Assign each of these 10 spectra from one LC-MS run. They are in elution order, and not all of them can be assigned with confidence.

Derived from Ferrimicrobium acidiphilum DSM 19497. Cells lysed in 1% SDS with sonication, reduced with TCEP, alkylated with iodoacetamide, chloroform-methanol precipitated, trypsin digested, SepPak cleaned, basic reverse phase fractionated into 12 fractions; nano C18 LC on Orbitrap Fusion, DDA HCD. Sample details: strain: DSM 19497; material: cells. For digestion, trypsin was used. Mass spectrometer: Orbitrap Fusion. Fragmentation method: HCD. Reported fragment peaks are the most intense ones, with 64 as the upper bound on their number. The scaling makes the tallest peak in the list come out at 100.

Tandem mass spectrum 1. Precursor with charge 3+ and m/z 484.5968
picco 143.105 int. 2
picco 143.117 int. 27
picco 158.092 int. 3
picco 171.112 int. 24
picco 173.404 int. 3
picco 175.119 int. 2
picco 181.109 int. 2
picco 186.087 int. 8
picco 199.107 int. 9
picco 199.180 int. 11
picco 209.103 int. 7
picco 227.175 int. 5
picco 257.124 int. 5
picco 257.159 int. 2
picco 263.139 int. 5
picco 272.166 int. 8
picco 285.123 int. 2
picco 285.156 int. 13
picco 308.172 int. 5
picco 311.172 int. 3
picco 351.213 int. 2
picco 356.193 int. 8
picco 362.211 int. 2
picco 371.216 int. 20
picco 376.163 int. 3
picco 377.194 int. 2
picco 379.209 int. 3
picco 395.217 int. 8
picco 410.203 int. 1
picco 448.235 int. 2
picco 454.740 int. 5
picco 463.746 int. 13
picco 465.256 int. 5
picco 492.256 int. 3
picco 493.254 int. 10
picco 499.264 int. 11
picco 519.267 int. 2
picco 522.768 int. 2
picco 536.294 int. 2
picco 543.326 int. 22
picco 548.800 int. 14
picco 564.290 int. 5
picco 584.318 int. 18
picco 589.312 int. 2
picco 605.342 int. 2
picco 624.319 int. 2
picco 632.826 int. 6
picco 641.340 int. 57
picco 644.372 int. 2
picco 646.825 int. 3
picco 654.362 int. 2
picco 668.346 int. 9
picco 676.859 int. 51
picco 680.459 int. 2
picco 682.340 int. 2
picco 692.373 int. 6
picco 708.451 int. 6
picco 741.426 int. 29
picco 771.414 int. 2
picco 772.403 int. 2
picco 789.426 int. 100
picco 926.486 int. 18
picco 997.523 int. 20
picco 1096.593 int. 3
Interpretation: VANAVAHPSIVW[Dioxidation]R
Posterior probability: 0.90
Not ruled out: none
Modifications: dioxidation on W12 | Intensity explained: 73% | Backbone bonds with an ion: 11 of 12 | Protein's organism: Ferrimicrobium acidiphilum | Neutral mass: 1450.769 Da | Residues whose order the peaks leave open: V11-W12
Fragment ions:
ion	m/z
a2	143.12
y1-NH3	158.09
b2	171.11
y1	175.12
internal AH-CO	181.11
internal AN	186.09
internal AH	209.10
internal ANA	257.12
a3	257.16
b3	285.16
internal VAH	308.17
b4	356.19
y2-NH3	376.16
internal AVAH	379.21
y6(2+)	395.22
y7-H2O(2+)	454.74
y7(2+)	463.75
y3	492.26
y8(2+)	499.26
y9(2+)	548.80
y10(2+)	584.32
y4	605.34
y11-NH3(2+)	632.83
y11(2+)	641.34
y12-NH3(2+)	668.35
y12(2+)	676.86
y5	692.37
y6-H2O	771.41
y6-NH3	772.40
y6	789.43
y7	926.49
y8	997.52
y9	1096.59

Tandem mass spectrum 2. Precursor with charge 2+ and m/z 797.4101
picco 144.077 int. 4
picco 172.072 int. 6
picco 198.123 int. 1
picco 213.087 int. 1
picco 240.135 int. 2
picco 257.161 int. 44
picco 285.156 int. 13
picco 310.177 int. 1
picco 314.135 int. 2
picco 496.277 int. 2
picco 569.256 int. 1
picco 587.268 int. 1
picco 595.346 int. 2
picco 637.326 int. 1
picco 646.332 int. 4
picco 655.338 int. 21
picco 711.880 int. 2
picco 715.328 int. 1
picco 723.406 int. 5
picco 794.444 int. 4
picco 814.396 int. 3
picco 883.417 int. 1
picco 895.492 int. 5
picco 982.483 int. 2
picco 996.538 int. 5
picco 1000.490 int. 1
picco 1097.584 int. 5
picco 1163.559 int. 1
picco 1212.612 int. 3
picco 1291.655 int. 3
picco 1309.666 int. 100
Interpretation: unassigned
Neutral mass: 1592.806 Da

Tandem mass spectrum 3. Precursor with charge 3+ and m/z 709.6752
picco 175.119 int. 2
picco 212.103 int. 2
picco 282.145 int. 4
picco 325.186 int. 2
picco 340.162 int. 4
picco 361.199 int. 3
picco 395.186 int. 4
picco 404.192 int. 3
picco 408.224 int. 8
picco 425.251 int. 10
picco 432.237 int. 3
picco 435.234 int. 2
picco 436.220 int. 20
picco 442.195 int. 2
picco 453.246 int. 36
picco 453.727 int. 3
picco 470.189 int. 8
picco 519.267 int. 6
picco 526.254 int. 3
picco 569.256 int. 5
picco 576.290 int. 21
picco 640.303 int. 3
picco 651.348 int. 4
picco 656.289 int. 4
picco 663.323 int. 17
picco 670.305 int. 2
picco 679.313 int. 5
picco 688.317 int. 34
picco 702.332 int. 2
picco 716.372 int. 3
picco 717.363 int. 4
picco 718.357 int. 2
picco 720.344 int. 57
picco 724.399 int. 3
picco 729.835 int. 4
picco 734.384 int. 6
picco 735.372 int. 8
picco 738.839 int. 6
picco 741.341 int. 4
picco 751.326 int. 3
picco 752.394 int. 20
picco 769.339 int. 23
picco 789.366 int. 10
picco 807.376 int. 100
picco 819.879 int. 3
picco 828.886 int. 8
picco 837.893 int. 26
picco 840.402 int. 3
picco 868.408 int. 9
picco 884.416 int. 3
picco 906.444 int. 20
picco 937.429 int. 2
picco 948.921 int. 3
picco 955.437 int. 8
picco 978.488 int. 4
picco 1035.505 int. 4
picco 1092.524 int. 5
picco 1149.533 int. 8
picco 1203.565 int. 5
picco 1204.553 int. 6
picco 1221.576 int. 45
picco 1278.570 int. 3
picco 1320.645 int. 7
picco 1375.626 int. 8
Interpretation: AGPNLPTTPEGGEVSGSGSAWR
Posterior probability: 0.99
Not ruled out: none
Modifications: none | Intensity explained: 86% | Backbone bonds with an ion: 18 of 21 | Protein's organism: Ferrimicrobium acidiphilum | Neutral mass: 2126.004 Da | Residues whose order the peaks leave open: A1-N4
Fragment ions:
ion	m/z
y1	175.12
internal PN	212.10
internal PNL	325.19
b4	340.16
y2	361.20
y8-H2O(2+)	395.19
y8(2+)	404.19
a5	425.25
y3	432.24
b5-H2O	435.23
b5-NH3	436.22
b5	453.25
y9(2+)	453.73
internal PEGGE	470.19
y4	519.27
internal PTTPE	526.25
internal PEGGEV	569.26
y5	576.29
b7	651.35
y6	663.32
y14-H2O(2+)	679.31
y14(2+)	688.32
y7-H2O	702.33
y7	720.34
a8	724.40
y15-H2O(2+)	729.84
b8-H2O	734.38
b8-NH3	735.37
y15(2+)	738.84
b8	752.39
y16(2+)	789.37
y8	807.38
y17-H2O(2+)	828.89
y17(2+)	837.89
y9	906.44
b10	978.49
b11	1035.51
b12	1092.52
y12	1149.53
b13-H2O	1203.57
b13-NH3	1204.55
b13	1221.58
y13	1278.57
b14	1320.65
y14	1375.63

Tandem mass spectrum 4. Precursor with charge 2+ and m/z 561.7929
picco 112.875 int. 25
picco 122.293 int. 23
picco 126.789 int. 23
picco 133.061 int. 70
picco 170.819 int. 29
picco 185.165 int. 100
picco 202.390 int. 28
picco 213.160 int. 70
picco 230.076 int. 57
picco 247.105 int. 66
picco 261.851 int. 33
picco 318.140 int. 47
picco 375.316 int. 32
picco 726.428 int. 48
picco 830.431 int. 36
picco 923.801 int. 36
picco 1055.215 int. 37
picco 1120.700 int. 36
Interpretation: VISLQTYANN
Posterior probability: 0.85
Not ruled out: none
Modifications: none | Intensity explained: 52% | Backbone bonds with an ion: 4 of 9 | Neutral mass: 1121.571 Da | Residues whose order the peaks leave open: V1-I2, S3-Y7
Fragment ions:
ion	m/z
y1	133.06
a2	185.17
b2	213.16
y2-NH3	230.08
y2	247.11
y3	318.14

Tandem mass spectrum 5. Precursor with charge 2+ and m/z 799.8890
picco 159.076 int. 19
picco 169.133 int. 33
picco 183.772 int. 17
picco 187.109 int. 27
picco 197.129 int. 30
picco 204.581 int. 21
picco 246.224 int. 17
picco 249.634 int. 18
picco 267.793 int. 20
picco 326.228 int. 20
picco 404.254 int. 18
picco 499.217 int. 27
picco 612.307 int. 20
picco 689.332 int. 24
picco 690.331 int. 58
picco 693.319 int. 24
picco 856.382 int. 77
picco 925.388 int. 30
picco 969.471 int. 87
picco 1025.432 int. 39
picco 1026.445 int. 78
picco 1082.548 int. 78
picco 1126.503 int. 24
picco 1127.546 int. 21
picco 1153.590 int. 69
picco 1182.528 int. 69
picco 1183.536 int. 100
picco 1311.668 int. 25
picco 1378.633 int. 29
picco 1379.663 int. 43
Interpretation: SAESAAIIYQW[Dioxidation]AEK
Posterior probability: 0.85
Not ruled out: none
Modifications: dioxidation on W11 | Intensity explained: 35% | Backbone bonds with an ion: 7 of 13 | Protein's organism: Ferrimicrobium acidiphilum | Neutral mass: 1597.763 Da | Residues whose order the peaks leave open: S1-A2, S4-A5, Q10-K14
Fragment ions:
ion	m/z
b2	159.08
b6-H2O	499.22
y5	693.32
y6	856.38
y7	969.47
y8	1082.55
y9	1153.59
y11	1311.67

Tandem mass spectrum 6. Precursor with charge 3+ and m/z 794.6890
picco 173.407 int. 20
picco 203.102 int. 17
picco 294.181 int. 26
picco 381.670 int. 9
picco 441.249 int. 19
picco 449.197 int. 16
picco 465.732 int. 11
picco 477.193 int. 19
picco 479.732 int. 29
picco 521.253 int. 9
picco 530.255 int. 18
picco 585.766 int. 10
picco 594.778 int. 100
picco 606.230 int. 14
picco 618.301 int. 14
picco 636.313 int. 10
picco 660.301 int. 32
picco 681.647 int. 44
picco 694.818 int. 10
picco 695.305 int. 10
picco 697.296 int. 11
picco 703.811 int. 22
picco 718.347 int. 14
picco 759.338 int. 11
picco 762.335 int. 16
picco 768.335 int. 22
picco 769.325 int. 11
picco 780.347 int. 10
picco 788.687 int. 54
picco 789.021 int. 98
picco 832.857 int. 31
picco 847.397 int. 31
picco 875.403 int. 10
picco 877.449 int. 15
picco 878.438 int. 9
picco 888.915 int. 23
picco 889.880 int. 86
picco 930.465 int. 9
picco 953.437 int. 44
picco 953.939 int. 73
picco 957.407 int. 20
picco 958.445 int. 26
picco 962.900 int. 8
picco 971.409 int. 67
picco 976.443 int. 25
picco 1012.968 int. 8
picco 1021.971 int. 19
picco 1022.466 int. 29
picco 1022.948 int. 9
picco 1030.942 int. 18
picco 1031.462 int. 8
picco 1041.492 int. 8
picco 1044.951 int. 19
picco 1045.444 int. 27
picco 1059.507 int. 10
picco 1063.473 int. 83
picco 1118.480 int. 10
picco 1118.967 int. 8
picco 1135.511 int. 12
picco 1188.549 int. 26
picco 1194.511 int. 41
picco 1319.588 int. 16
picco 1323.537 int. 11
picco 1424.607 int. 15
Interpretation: C[Pyro-carbamidomethyl]PVHERPVTEMSEENYFFK
Posterior probability: 0.70
Not ruled out: none
Neutral mass: 2381.045 Da
Fragment ions:
ion	m/z
y2	294.18
b6(2+)	381.67
y3	441.25
a4	449.20
b4	477.19
b8(2+)	479.73
b9-H2O(2+)	521.25
b9(2+)	530.26
b10-H2O(2+)	585.77
b10(2+)	594.78
b5	606.23
b11(2+)	660.30
y16(3+)	681.65
b12-H2O(2+)	694.82
b12-NH3(2+)	695.31
b12(2+)	703.81
y5	718.35
b13-H2O(2+)	759.34
b6	762.34
b13(2+)	768.34
precursor-H2O(3+)	788.69
precursor-NH3(3+)	789.02
b14(2+)	832.86
y6	847.40
y14(2+)	888.92
b15(2+)	889.88
a8	930.47
y15(2+)	953.44
y15(2+) isotope	953.94
b8	958.45
b16-NH3(2+)	962.90
b16(2+)	971.41
y7	976.44
y16-H2O(2+)	1012.97
y16(2+)	1021.97
y16(2+) isotope	1022.47
b9-H2O	1041.49
b17(2+)	1044.95
b17(2+) isotope	1045.44
b9	1059.51
y8	1063.47
b18(2+)	1118.48
b10	1188.55
y9	1194.51
b11	1319.59
y11	1424.61

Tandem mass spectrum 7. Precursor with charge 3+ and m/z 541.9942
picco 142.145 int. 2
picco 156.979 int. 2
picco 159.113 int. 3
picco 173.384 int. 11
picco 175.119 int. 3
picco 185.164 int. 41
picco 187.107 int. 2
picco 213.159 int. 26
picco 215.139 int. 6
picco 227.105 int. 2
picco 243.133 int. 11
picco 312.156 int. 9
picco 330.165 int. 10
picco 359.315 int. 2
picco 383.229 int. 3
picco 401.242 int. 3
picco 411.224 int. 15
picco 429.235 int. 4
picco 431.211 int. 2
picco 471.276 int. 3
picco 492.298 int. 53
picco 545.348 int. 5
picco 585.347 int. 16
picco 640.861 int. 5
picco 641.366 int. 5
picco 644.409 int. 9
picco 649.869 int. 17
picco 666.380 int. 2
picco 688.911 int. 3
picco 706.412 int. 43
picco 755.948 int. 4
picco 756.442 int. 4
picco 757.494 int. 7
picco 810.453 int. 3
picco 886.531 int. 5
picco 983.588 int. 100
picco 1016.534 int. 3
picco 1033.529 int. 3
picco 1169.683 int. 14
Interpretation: IVIESVPEIVELKR
Posterior probability: 0.99
Not ruled out: none
Modifications: none | Intensity explained: 86% | Backbone bonds with an ion: 9 of 13 | Protein's organism: Ferrimicrobium acidiphilum | Neutral mass: 1622.961 Da | Residues whose order the peaks leave open: S5-V6, V10-K13
Fragment ions:
ion	m/z
internal SV-CO	159.11
y1	175.12
a2	185.16
internal SV	187.11
b2	213.16
internal IE-CO	215.14
internal IE	243.13
internal IES-H2O	312.16
internal IES	330.17
internal VIES	429.24
y12(3+)	471.28
y8(2+)	492.30
y10(2+)	585.35
y11-H2O(2+)	640.86
y11-H2O(2+) isotope	641.37
y5	644.41
y11(2+)	649.87
y12(2+)	706.41
y13(2+)	755.95
y6	757.49
y7	886.53
y8	983.59
y10	1169.68

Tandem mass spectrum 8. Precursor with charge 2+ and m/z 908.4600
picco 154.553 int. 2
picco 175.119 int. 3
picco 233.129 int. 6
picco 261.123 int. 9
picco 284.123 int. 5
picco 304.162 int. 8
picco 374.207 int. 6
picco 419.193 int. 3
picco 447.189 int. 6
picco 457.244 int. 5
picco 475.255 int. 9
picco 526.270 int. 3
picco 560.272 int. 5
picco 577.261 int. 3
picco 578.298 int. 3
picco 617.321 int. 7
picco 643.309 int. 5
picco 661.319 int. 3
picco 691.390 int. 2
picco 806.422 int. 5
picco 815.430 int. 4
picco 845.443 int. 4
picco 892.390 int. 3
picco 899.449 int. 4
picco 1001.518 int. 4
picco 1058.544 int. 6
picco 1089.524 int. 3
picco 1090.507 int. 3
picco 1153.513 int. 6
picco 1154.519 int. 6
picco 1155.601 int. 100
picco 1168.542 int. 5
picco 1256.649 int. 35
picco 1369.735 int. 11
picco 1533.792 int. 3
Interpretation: DAPYLTPGGVLDVVDER
Posterior probability: 0.99
Not ruled out: none
Modifications: none | Intensity explained: 85% | Backbone bonds with an ion: 12 of 16 | Protein's organism: Ferrimicrobium acidiphilum | Neutral mass: 1814.905 Da | Residues whose order the peaks leave open: D1-A2, G9-V10, L11-D12
Fragment ions:
ion	m/z
y1	175.12
internal PY-CO	233.13
internal PY	261.12
b3	284.12
y2	304.16
internal PYL	374.21
y3	419.19
b4	447.19
internal PYLT	475.26
b5	560.27
y11(2+)	578.30
y5	617.32
b6-H2O	643.31
b6	661.32
y15-H2O(2+)	806.42
y15(2+)	815.43
y7	845.44
precursor-H2O(2+)	899.45
y9	1001.52
y10	1058.54
y11	1155.60
y12	1256.65
y13	1369.74

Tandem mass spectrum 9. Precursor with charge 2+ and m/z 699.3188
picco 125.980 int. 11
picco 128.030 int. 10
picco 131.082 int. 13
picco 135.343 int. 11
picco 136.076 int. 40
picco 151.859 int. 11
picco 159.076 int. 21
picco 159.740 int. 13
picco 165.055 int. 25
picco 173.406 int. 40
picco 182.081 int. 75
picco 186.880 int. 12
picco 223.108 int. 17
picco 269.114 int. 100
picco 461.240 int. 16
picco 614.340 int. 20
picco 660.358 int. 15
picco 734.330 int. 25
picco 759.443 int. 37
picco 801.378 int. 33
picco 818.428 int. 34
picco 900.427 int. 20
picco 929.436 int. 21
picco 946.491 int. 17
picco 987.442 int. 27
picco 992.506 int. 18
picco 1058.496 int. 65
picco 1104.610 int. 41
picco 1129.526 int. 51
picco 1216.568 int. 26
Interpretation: GTFNMIHWAASY
Posterior probability: 0.99
Not ruled out: none
Modifications: none | Intensity explained: 55% | Backbone bonds with an ion: 7 of 11 | Protein's organism: Ferrimicrobium acidiphilum | Neutral mass: 1396.623 Da | Residues whose order the peaks leave open: G1-T2, F3-I6
Fragment ions:
ion	m/z
a2	131.08
immonium Y	136.08
b2	159.08
y1	182.08
y2	269.11
y6	734.33
b7	801.38
b8	987.44
b9	1058.50
b10	1129.53
b11	1216.57

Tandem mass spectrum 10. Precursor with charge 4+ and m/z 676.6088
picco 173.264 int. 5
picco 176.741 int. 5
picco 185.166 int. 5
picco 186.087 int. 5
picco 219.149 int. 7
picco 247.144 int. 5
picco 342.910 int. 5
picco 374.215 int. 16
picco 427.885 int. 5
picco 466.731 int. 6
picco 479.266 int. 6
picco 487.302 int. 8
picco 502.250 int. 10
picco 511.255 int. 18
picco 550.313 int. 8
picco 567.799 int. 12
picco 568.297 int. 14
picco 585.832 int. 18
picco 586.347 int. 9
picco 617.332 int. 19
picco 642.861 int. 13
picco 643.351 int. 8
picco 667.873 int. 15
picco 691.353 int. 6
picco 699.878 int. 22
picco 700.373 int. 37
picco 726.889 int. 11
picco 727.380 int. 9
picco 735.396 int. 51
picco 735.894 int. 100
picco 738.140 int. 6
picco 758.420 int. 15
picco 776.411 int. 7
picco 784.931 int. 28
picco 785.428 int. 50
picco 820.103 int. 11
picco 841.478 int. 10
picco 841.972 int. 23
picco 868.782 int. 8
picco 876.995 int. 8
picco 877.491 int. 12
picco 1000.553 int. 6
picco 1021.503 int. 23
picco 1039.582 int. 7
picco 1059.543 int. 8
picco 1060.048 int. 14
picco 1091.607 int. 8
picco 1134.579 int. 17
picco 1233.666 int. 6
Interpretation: VFM[Oxidation]KPETTALVANN[Deamidated]AVNKGDVLGAAR
Posterior probability: 0.55
Not ruled out: VFM[Oxidation]KPETTALVAN[Deamidated]NAVNKGDVLGAAR (confidence 0.40)
The site of the modification is ambiguous.
Protein's organism: Ferrimicrobium acidiphilum | Neutral mass: 2702.406 Da
Fragment ions for the leading candidate:
ion	m/z
internal AN	186.09
a2	219.15
b2	247.14
y4	374.22
b8-H2O(2+)	466.73
y5	487.30
b9-H2O(2+)	502.25
b9(2+)	511.26
y11(2+)	550.31
b10(2+)	567.80
b10(2+) isotope	568.30
y12(2+)	585.83
b11(2+)	617.33
y13(2+)	643.35
y14-H2O(2+)	691.35
y14(2+)	700.37
y15-H2O(2+)	726.89
y15-NH3(2+)	727.38
y15(2+)	735.89
y8	758.42
y16-H2O(2+)	776.41
y16(2+)	785.43
b24(3+)	820.10
y17(2+)	841.97
y25(3+)	868.78
y18(2+)	877.49
y10	1000.55
b9	1021.50
b20(2+)	1059.54
b20(2+) isotope	1060.05
b10	1134.58
b11	1233.67